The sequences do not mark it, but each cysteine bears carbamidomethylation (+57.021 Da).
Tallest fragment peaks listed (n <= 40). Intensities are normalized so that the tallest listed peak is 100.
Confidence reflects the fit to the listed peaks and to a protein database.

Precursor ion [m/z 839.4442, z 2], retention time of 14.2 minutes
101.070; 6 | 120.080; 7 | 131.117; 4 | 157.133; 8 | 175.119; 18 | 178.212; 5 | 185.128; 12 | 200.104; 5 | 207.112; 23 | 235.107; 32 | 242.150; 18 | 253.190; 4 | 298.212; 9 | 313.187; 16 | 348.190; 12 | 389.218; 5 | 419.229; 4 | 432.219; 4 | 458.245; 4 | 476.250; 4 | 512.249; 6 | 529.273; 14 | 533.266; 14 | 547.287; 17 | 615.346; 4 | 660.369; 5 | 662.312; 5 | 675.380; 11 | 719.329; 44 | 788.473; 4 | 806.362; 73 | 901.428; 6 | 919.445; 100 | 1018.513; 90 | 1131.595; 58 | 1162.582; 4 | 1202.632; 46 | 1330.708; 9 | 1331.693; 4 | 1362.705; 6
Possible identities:
- SFLQALVLSGETQER | 0.99
Mods: none
Chemical formula: C73H120N20O25
Precursor mass error: +0.3 ppm
Bond coverage: 12 of 14
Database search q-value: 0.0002
Order not fixed by the main ion series: S1-F2, Q13-E14
Explained peaks: 101.07 imm Q, 120.08 imm F, 157.13 int AL-28, 175.12 y1, 185.13 int AL, 200.10 int QA, 207.11 a2, 235.11 b2, 242.15 int LQ, 313.19 int LQA, 348.19 b3, 389.22 int FLQ, 432.22 y3, 476.25 b4, 529.27 b5-18, 533.27 y4, 547.29 b5, 660.37 b6, 662.31 y5, 719.33 y6, 806.36 y7, 901.43 y8-18, 919.45 y8, 1018.51 y9, 1131.60 y10, 1202.63 y11

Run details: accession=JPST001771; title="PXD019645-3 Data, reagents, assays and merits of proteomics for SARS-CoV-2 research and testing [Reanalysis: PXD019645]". The sample: material: cells. Protease: trypsin. Instrument = Orbitrap Fusion Lumos.